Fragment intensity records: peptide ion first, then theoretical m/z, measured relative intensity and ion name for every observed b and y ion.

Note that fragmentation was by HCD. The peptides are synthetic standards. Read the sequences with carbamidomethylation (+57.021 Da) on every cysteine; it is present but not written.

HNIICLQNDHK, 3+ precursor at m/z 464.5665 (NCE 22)
```
(147.113 0.10) y1
(239.642 0.10) b4²⁺
(252.109 0.20) b2
(257.124 0.04) y4²⁺
(284.172 0.24) y2
(319.658 0.48) b5²⁺
(321.154 0.08) y5²⁺
(365.193 0.50) b3
(376.200 0.12) b6²⁺
(377.696 0.11) y6²⁺
(399.199 0.09) y3
(440.229 0.02) b7²⁺
(457.711 0.25) y7²⁺
(478.277 1.00) b4
(513.242 0.63) y4
(514.253 0.26) y8²⁺
(554.764 0.02) b9²⁺
(570.795 0.17) y9²⁺
(623.293 0.24) b10²⁺
(627.817 0.39) y10²⁺
(638.308 0.75) b5
(641.300 0.59) y5
(751.392 0.21) b6
(754.384 0.38) y6
(879.451 0.03) b7
(914.415 0.20) y7
(1027.499 0.05) y8
(1108.520 0.03) b9
```

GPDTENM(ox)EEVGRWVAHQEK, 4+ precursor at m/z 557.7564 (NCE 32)
```
(147.113 0.11) y1
(155.081 0.37) b2
(270.108 0.38) b3
(271.140 0.06) y4²⁺
(276.155 0.07) y2
(306.659 0.06) y5²⁺
(371.156 0.13) b4
(403.888 0.04) y10³⁺
(404.214 0.18) y3
(446.902 0.01) y11³⁺
(500.199 0.08) b5
(538.928 0.08) y13³⁺
(541.273 0.26) y4
(555.794 0.60) y9²⁺
(576.942 0.07) y14³⁺
(605.328 1.00) y10²⁺
(612.310 0.34) y5
(614.242 0.14) b6
(653.639 0.09) y16³⁺
(666.280 0.02) b12²⁺
(669.849 0.86) y11²⁺
(691.981 0.03) y17³⁺
(711.378 0.08) y6
(734.371 0.72) y12²⁺
(761.277 0.05) b7
(807.888 0.17) y13²⁺
(864.910 0.32) y14²⁺
(890.320 0.02) b8
(897.458 0.11) y7
(929.431 0.12) y15²⁺
(1110.580 0.02) y9
```

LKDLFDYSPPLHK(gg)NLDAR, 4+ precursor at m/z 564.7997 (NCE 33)
```
(175.119 0.03) y1
(242.186 0.03) b2
(246.156 0.39) y2
(357.213 0.04) b3
(361.183 0.02) y3
(366.700 0.02) b6²⁺
(393.219 0.01) y9³⁺
(425.570 0.19) y10³⁺
(470.297 0.03) b4
(474.267 0.02) y4
(484.257 0.11) y7²⁺
(491.748 0.01) b8²⁺
(540.799 0.05) y8²⁺
(588.310 0.05) y5
(589.325 0.42) y9²⁺
(617.366 0.03) b5
(637.852 1.00) y10²⁺
(681.368 0.19) y11²⁺
(715.036 0.01) y17³⁺
(732.393 0.19) b6
(762.900 0.04) y12²⁺
(820.413 0.05) y13²⁺
(830.448 0.09) y6
(895.456 0.06) b7
(967.507 0.07) y7
(982.488 0.02) b8
(1080.591 0.05) y8
(1177.644 0.08) y9
```

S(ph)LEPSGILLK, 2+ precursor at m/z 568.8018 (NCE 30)
```
(147.113 0.07) y1
(260.197 0.03) y2
(281.090 0.09) b2
(364.239 0.19) y7²⁺
(373.281 0.06) y3
(410.132 0.12) b3
(543.386 0.02) y5
(630.419 0.05) y6
(727.471 1.00) y7
(856.514 0.10) y8
```

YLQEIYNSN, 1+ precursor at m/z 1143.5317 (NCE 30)
```
(220.093 0.10) y2
(277.155 0.25) b2
(334.136 0.08) y3
(405.213 0.49) b3
(497.199 0.10) y4
(534.256 1.00) b4
(647.340 0.24) b5
(810.403 0.04) b6
(1011.478 0.03) b8
```

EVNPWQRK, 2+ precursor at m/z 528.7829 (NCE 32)
```
(147.113 0.03) y1
(229.118 0.21) b2
(303.214 0.06) y2
(309.180 0.04) y4²⁺
(343.161 0.06) b3
(357.706 0.59) y5²⁺
(414.727 0.41) y6²⁺
(431.272 0.12) y3
(464.262 0.06) y7²⁺
(617.352 0.16) y4
(714.405 1.00) y5
(828.448 0.44) y6
(910.453 0.02) b7
```

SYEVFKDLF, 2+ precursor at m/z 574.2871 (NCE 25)
```
(166.086 0.48) y1
(251.103 0.73) b2
(279.170 0.03) y2
(380.145 0.55) b3
(435.206 0.03) b7²⁺
(479.214 0.13) b4
(522.292 0.22) y4
(530.771 0.05) y8²⁺
(626.282 0.03) b5
(669.361 0.70) y5
(768.429 0.58) y6
(869.404 0.27) b7
(897.472 1.00) y7
(982.488 0.40) b8
```

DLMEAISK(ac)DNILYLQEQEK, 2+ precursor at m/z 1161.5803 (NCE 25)
```
(147.113 0.03) y1
(229.118 0.12) b2
(276.155 0.08) y2
(360.159 0.13) b3
(404.214 0.10) y3
(489.201 0.18) b4
(533.257 0.39) y4
(560.238 0.84) b5
(661.315 0.51) y5
(673.323 0.44) b6
(760.355 0.13) b7
(774.399 0.73) y6
(825.423 0.06) y13²⁺
(881.965 0.07) y14²⁺
(917.483 0.09) y15²⁺
(930.460 0.08) b8
(937.463 0.89) y7
(982.005 0.08) y16²⁺
(1045.487 0.08) b9
(1047.525 0.07) y17²⁺
(1050.547 0.75) y8
(1159.530 0.13) b10
(1163.631 0.16) y9
(1272.614 0.52) b11
(1277.674 0.27) y10
(1385.698 0.15) b12
(1392.701 0.66) y11
(1548.761 0.13) b13
(1562.806 0.28) y12
(1649.838 1.00) y13
(1661.845 0.05) b14
(1762.922 0.20) y14
(1833.959 0.08) y15
```

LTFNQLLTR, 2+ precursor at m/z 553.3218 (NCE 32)
```
(175.119 0.16) y1
(215.139 0.44) b2
(276.167 0.31) y2
(315.700 0.02) y5²⁺
(372.722 0.03) y6²⁺
(389.251 0.44) y3
(446.256 0.11) y7²⁺
(476.250 0.05) b4
(496.780 0.06) y8²⁺
(502.335 0.45) y4
(604.309 0.04) b5
(630.393 0.39) y5
(717.393 0.02) b6
(744.436 0.75) y6
(891.505 1.00) y7
(992.552 0.30) y8
```